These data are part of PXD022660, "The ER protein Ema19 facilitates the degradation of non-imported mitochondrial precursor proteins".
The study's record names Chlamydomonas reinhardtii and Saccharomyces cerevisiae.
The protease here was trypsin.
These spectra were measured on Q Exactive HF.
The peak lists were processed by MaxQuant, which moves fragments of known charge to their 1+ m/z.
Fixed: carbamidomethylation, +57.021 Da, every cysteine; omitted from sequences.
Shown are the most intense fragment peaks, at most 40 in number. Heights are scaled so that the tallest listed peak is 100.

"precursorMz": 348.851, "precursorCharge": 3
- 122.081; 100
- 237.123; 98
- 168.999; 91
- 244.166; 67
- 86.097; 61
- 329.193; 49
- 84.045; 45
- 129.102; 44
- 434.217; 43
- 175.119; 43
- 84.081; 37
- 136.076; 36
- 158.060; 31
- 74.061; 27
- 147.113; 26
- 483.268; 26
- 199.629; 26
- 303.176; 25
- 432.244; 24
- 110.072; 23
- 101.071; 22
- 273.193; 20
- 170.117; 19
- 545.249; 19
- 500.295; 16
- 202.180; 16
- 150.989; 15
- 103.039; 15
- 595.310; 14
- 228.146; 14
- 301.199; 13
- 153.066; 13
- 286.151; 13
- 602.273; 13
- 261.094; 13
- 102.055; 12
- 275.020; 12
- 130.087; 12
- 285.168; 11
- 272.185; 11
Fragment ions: y1 at 175.119; y2 at 303.176; y3 at 434.217; b2 at 228.146; b3 at 329.193; b5 at 483.268; y2-H2O at 285.168; y2-NH3 at 286.151; y4-NH3 at 545.249; y5-NH3 at 602.273; a3 at 301.199; immonium T at 74.061; immonium Q-NH3 at 84.045; immonium Q at 101.071
Plausible peptides:
#1 ARTPGQMQR (99%)
Modifications: none
Molecular formula: C41H73N17O13S
Monoisotopic mass: 1043.5294 Da
Matched intensity: 30%
Cleavages seen: 6 of 8
Protein's organism: Saccharomyces cerevisiae
Measured neutral mass: 1043.531 Da
Residues the ladder does not order: A1-R2, P4-G5